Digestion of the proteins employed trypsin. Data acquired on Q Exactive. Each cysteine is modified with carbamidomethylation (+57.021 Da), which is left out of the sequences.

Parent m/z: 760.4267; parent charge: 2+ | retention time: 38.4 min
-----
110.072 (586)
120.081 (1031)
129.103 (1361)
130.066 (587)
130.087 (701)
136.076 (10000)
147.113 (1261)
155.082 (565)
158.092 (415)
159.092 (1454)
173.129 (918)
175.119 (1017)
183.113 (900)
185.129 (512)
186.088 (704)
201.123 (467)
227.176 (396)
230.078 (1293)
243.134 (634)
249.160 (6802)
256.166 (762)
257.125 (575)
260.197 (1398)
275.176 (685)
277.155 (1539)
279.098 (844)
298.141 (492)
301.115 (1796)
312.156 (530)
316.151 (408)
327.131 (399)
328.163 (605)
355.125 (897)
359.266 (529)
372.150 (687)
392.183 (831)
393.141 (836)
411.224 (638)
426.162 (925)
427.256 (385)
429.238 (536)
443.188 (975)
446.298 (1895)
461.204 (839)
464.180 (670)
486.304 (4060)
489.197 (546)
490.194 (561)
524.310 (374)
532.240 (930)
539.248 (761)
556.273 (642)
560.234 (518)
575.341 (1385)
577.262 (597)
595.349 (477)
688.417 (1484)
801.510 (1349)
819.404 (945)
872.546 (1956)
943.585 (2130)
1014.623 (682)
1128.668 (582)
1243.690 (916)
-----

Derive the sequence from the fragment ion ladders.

The precursor at m/z 760.4267 with charge 2+ has a neutral mass of 1518.839 Da.

In the y series, reading runs from the C-terminus and begins at water plus a proton (19.018):
y1 147.113: +128.095 = K
y2 260.197: +113.084 = L/I
y3 359.266: +99.069 = V
y4 446.298: +87.032 = S
y5 575.341: +129.043 = E
y7 801.510: +226.169 = possibly L/I + L/I
y8 872.546: +71.036 = A
y9 943.585: +71.039 = A
y10 1014.623: +71.038 = A
y11 1128.668: +114.045 = N
y12 1243.690: +115.022 = D
How far from the last y ion to MH+? 276.16 = a gap consistent with L/I + Y

b series | from N-terminus | start H+ (1.007):
b2 277.155: +276.148 = a gap consistent with L/I + Y
b3 392.183: +115.028 = D
b5 577.262: +185.079 = a gap consistent with A + N, or G + Q

So far the sequence reads <276.148>DNAAA<226.169>ESVLK, with masses in place of the unread parts. L stands for leucine or isoleucine, which have the same mass.

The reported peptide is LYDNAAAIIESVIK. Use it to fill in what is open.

276.148: LY, 276.147 by calculation
226.169: II, 226.168 by calculation
The whole peptide comes to 1518.829 Da, against 1518.839 measured.

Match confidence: firm, 99%
Explained peaks:
147.113,y1
260.197,y2
359.266,y3
446.298,y4
575.341,y5
801.510,y7
872.546,y8
943.585,y9
1014.623,y10
1128.668,y11
1243.690,y12
277.155,b2
392.183,b3
577.262,b5
129.103,y1-H2O
130.087,y1-NH3
489.197,b4-NH3
560.234,b5-NH3
249.160,a2
158.092,int(NA-CO)
185.129,int(AI)
186.088,int(NA)
227.176,int(II)
230.078,int(DN)
243.134,int(IE)
256.166,int(AAI)
257.125,int(NAA)
279.098,int(YD)
298.141,int(ESV-H2O)
301.115,int(DNA)
316.151,int(ESV)
328.163,int(NAAA)
372.150,int(DNAA)
393.141,int(YDN)
427.256,int(AIIE)
429.238,int(IESV)
464.180,int(YDNA)
136.076,Imm-Y